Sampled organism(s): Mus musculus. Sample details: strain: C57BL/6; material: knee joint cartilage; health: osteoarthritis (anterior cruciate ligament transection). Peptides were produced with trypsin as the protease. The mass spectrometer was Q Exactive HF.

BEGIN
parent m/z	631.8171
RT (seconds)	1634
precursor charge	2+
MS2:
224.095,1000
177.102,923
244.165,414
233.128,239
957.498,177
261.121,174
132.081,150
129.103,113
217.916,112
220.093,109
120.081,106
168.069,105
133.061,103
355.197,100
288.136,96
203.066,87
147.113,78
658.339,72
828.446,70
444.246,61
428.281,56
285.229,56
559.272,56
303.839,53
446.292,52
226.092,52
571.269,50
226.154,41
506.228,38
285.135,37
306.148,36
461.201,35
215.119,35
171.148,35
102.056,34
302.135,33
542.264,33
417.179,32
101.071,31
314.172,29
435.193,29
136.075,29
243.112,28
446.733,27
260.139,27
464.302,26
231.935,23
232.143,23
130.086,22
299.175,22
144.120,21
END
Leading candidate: [Carbamidomethyl]-FTEAVVDAEPK (prob. 70%)
Observed mass: 1261.620 Da
Matched peaks:
immonium E 102.056
immonium F 120.081
y1-H2O 129.103
y1-NH3 130.086
y1 147.113
a1 177.102
y2-H2O 226.154
y2 244.165
b2-H2O 288.136
TEA internal 302.135
b2 306.148
VVD internal 314.172
y3-H2O 355.197
b3-H2O 417.179
b3 435.193
y4 444.246
b4 506.228
y5 559.272
y6 658.339
y8 828.446
y9 957.498